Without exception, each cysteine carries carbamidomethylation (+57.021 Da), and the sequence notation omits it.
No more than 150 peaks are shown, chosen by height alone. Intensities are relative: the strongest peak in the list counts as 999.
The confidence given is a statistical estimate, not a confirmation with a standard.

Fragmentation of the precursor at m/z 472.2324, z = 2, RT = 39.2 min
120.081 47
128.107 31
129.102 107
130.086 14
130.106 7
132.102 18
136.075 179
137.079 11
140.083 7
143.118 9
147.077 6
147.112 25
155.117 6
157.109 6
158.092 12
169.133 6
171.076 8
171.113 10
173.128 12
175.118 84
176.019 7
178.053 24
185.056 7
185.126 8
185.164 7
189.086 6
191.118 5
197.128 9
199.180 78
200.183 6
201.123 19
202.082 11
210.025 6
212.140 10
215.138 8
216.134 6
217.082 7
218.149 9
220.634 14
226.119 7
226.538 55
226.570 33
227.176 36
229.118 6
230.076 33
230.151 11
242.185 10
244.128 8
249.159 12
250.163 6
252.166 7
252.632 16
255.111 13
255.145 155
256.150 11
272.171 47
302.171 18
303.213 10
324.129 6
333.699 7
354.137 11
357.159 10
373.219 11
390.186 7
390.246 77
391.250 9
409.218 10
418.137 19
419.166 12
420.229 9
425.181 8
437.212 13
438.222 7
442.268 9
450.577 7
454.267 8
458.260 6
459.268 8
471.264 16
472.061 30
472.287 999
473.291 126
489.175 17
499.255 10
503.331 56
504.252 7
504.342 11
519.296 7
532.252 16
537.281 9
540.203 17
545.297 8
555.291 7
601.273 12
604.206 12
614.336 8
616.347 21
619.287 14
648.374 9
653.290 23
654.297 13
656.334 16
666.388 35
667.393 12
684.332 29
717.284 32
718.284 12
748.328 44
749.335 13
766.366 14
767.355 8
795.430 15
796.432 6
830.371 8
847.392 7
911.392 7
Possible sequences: {"ILLDAHM[Oxidation]D": 0.70, "something unlisted": 0.30}
What each peak is: 418.137 (y3+) | 489.175 (y4+) | 604.206 (y5+) | 717.284 (y6+) | 830.371 (y7+) | 227.176 (b2+) | 217.082 (y2-CH4SO+) | 354.137 (y3-CH4SO+) | 425.181 (y4-CH4SO+) | 540.203 (y5-CH4SO+) | 653.290 (y6-CH4SO+) | 199.180 (a2+) | 200.183 (a2+ M+1) | 654.297 (y6-CH4SO+ M+1) | 718.284 (y6+ M+1)

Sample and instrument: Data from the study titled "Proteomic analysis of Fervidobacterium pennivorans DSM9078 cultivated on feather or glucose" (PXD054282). Organism of origin: Fervidobacterium pennivorans DSM 9078. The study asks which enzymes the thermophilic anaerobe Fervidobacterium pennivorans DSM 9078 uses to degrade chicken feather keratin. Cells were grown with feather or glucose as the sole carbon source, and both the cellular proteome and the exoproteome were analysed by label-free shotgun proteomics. Sample details: strain: DSM 9078; genome: CP003260. Protease for the digest: trypsin. MS/MS acquired on Orbitrap Exploris 480.